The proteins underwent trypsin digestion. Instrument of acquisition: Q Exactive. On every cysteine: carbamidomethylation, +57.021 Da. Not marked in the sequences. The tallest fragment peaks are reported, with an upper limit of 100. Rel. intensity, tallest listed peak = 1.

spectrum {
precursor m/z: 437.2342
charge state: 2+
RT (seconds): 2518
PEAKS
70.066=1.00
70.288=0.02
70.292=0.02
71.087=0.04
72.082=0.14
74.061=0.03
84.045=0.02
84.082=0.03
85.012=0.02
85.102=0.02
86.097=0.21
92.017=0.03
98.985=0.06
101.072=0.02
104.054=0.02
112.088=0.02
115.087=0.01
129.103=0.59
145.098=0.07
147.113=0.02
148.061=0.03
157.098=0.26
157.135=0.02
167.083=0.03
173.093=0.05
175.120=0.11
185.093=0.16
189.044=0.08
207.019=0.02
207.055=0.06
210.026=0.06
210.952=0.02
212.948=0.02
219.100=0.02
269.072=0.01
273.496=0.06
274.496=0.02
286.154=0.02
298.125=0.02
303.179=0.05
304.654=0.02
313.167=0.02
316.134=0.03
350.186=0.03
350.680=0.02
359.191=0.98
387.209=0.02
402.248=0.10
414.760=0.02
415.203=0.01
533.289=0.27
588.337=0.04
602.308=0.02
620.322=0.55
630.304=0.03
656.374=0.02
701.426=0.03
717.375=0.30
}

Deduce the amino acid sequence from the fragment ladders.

For precursor m/z 437.2342 and charge 2+: neutral mass 872.454 Da.

The y ladder begins at 19.018 (water plus a proton) and is read from the C-terminus:
y1 175.120: +156.102 = R
y2 303.179: +128.059 = Q
y3 402.248: +99.069 = V
y4 533.289: +131.041 = M
y5 620.322: +87.033 = S
y6 717.375: +97.053 = P
Difference between MH+ and the last y ion: 156.09 = maybe R, or G + V; order not shown

Partial sequence: <gap 156.09>PSMVQR.

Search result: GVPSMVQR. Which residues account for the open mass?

156.09 Da is GV, whose residues add up to 156.090.
The whole peptide comes to 872.454 Da, against 872.454 measured.

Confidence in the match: near certain
Marked peaks:
* 175.120 = y1
* 303.179 = y2
* 402.248 = y3
* 533.289 = y4
* 620.322 = y5
* 717.375 = y6
* 359.191 = y6++
* 157.098 = b2
* 286.154 = y2-NH3
* 602.308 = y5-H2O
* 350.186 = y6-H2O++
* 350.680 = y6-NH3++
* 129.103 = a2
* 167.083 = int(PS-H2O)
* 185.093 = int(PS)
* 298.125 = int(PSM-H2O)
* 316.134 = int(PSM)
* 415.203 = int(VPSM)
* 70.066 = immonium P
* 72.082 = immonium V
* 84.045 = immonium Q-NH3
* 101.072 = immonium Q
* 104.054 = immonium M
* 112.088 = immonium R-NH3